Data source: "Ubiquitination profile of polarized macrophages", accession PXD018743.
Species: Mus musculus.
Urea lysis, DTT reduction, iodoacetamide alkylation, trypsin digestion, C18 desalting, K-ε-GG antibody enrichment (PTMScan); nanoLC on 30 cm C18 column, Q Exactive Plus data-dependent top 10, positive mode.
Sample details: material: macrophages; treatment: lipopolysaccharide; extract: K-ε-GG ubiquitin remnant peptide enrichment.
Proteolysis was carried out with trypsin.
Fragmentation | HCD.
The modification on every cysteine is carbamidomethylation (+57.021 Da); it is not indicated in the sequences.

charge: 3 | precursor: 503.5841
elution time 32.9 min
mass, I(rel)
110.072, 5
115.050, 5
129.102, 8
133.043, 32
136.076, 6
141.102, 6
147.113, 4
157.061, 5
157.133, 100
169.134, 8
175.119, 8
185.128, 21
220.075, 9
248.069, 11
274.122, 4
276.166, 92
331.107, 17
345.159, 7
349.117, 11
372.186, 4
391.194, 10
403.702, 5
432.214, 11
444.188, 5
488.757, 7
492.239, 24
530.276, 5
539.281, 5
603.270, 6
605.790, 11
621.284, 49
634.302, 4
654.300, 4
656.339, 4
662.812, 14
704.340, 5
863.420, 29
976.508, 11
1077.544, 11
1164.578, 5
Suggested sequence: ALCSTLK(+114.04)ETDTR
Estimated confidence: 0.99
Molecular formula: C60H105N19O24S
Calculated monoisotopic mass: 1507.7301 Da
Precursor mass error: +0.3 ppm
Explained intensity: 86%
Cleavages seen: 10 of 11
Protein match: Tumor necrosis factor alpha-induced protein 3 (Tnfaip3, Q60769)
Residues: 125-136
Measured neutral mass: 1507.730 Da
Order not fixed by the main ion series: A1-L2
What each peak is:
imm(C(cam)) 133.043
a2 157.133
y1 175.119
b2 185.128
int CS-CO 220.075
int CS 248.069
int LC 274.122
y2 276.166
int CST-H2O 331.107
b3 345.159
int CST 349.117
int K(+114.04)E 372.186
y3 391.194
y6^2 432.214
y7^2 488.757
y4 492.239
y8-H2O^2 530.276
y8^2 539.281
y5-H2O 603.270
y5 621.284
y10-NH3^2 654.300
y10^2 662.812
y6 863.420
y7 976.508
y8 1077.544
y9 1164.578